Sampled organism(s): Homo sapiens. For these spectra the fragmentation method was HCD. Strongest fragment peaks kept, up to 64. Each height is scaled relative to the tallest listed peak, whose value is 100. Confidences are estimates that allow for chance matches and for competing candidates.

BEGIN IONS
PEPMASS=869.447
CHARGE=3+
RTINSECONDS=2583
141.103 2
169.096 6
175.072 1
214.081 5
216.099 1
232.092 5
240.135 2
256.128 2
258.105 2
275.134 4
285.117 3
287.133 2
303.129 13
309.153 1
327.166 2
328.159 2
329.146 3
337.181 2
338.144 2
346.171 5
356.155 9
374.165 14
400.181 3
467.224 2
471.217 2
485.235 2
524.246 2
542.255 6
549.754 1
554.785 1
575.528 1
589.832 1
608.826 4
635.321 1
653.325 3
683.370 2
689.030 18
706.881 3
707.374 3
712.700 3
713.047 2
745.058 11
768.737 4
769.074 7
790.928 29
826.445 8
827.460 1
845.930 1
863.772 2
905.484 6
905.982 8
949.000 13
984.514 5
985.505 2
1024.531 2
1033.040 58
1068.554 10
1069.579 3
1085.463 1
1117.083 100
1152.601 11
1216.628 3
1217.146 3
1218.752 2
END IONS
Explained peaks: y11 1216.628, y11^2 608.826, y13^2 706.881, y15^2 790.928, y16^2 826.445, y18^2 905.484, y19^2 949.000, y20^2 984.514, y21^2 1033.040, y22^2 1068.554, y23^2 1117.083, y24^2 1152.601, b2 175.072, b3 232.092, b4 303.129, b5 374.165, b6 471.217, b7 542.255, y21-NH3^2 1024.531, b3-H2O 214.081, b4-H2O 285.117, b5-H2O 356.155, b7-H2O 524.246, a4 275.134, a5 346.171, precursor-NH3^3 863.772, int. AP-CO 141.103, int. AP 169.096, int. SGA 216.099, int. AAP 240.135, int. PAS 256.128, int. GEA 258.105, int. SGAA 287.133, int. APAS 327.166, int. PASASA 485.235, y18^2 M+1 905.982
Ranking:
  SSGAAPAPASASAPAPVPGGEAERVRVF, fairly high
Modified residues: none
Intensity explained: 80%
Bond coverage: 13 of 27
Protein's organism: Homo sapiens
Observed mass: 2605.319 Da